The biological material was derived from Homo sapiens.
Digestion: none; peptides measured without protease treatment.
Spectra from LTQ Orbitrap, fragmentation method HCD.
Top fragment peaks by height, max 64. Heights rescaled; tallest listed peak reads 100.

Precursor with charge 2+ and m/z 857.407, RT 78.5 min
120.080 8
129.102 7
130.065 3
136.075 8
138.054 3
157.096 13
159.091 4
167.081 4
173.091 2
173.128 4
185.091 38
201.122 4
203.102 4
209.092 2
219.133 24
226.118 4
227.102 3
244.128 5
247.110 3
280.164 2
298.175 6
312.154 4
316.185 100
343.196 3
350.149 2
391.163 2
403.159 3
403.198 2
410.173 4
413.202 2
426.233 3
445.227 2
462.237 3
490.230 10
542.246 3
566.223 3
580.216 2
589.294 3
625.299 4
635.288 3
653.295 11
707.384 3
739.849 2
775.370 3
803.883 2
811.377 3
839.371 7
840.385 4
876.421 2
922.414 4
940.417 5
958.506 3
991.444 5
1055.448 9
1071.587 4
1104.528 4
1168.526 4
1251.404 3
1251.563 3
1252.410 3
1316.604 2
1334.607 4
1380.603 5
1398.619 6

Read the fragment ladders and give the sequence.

The precursor at m/z 857.407 with charge 2+ has a neutral mass of 1712.799 Da.

For the y series, read from the C-terminus and start from water plus a proton (19.018):
y2 219.133: +200.115 = a gap (could be L/I + S, or T + V, in either order)
y3 316.185: +97.052 = P
y4 445.227: +129.042 = E
Gap between the last y ion and the whole peptide (MH+): 1268.58 = a gap, left open

Starting from a proton (1.007), the b series reads from the N-terminus:
b2 244.128: +243.121 = a gap (could be D + K, or G + W, or R + S, in either order)
b3 391.163: +147.035 = M(+15.99)
b4 490.230: +99.067 = V
b5 653.295: +163.065 = Y
b6 839.371: +186.076 = W
b7 940.417: +101.046 = T
b8 1055.448: +115.031 = D
b9 1168.526: +113.078 = L/I
b11 1398.619: +230.093 = a gap (could be E + T, or M + V, in either order)
Taking water and the last b ion from MH+ leaves 297.18 = a gap, left open

Across the two ladders, b 1168.526 to the complement of y 445.227: 101.06 = T

Combined: [243.121]M(+15.99)VYWTDLTEP[200.115]. These steps give only the mass of each gap. L is written for L/I.

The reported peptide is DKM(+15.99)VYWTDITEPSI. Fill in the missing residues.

243.121 = DK (calculated 243.122)
200.115 = SI (calculated 200.116)
Total: 1712.797 Da calculated, 1712.799 Da from the precursor.

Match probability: 0.99
Fragment matches:
immonium Y 136.075
internal-PS-28 157.096
immonium W 159.091
internal-PS-18 167.081
internal-PS 185.091
y2-18 201.122
y2 219.133
b2-18 226.118
b2-17 227.102
b2 244.128
internal-M(+15.99)V 247.110
y3-18 298.175
y3 316.185
internal-YW 350.149
b3 391.163
internal-WTD 403.159
internal-M(+15.99)VY 410.173
b4-64 426.233
y4 445.227
a4 462.237
b4 490.230
internal-YWTD 566.223
b5-64 589.294
a5 625.299
b10^2 635.288
b5 653.295
b6-64 775.370
a6 811.377
b6 839.371
b7-64 876.421
b7-18 922.414
b7 940.417
b8-64 991.444
b8 1055.448
b9-64 1104.528
b9 1168.526
b10-18 1251.563
b11-18 1380.603
b11 1398.619